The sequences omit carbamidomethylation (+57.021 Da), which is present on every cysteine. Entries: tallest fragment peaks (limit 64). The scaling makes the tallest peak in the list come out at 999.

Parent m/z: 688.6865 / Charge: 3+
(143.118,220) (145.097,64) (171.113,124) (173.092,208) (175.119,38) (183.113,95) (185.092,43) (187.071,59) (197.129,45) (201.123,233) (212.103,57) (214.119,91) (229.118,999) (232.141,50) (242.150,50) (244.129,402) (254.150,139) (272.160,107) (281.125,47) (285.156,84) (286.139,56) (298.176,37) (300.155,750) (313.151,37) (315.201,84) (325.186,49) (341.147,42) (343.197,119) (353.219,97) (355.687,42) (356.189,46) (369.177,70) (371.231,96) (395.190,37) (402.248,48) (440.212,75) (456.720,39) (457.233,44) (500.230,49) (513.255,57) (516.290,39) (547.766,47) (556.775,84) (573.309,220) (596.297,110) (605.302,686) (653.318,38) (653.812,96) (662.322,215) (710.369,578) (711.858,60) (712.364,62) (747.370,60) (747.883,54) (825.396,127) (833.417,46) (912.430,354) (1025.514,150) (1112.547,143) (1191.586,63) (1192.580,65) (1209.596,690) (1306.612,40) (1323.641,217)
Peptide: LDAVTAAVNPSLSDHGNGLGR
Assignment confidence: 99%
PTMs: none
Chemical formula: C86H142N28O31
Calculated monoisotopic mass: 2063.0396 Da
Error: -0.9 ppm
Order taken from the database: L1-D2, T5-A6, G18-L19
Annotation: 143.12 = internal AV-CO, 145.10 = internal TA-CO, 171.11 = internal AV, 173.09 = internal TA, 175.12 = y1, 185.09 = internal PS, 187.07 = internal DA, 201.12 = a2, 212.10 = internal NP, 214.12 = internal VN, 229.12 = b2, 232.14 = y2, 242.15 = internal AAV, 244.13 = internal TAA, 272.16 = a3, 285.16 = internal AVN, 286.14 = internal DAV, 298.18 = internal PSL, 300.16 = b3, 343.20 = internal AVTA, 355.69 = y7++, 402.25 = y4, 456.72 = y9++, 513.26 = y10++, 516.29 = y5, 547.77 = y11-H2O++, 556.78 = y11++, 573.31 = y6, 596.30 = y12-H2O++, 605.30 = y12++, 653.32 = y13-H2O++, 653.81 = y13-NH3++, 662.32 = y13++, 710.37 = y7, 711.86 = y14++, 712.36 = y14++ M+1, 747.37 = y15++, 825.40 = y8, 833.42 = y17++, 912.43 = y9, 1025.51 = y10, 1112.55 = y11, 1191.59 = y12-H2O, 1192.58 = y12-NH3, 1209.60 = y12, 1306.61 = y13-NH3, 1323.64 = y13

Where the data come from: Sample conditions: run type: standard. Fragmentation used: HCD. The sample consists of synthetic peptides.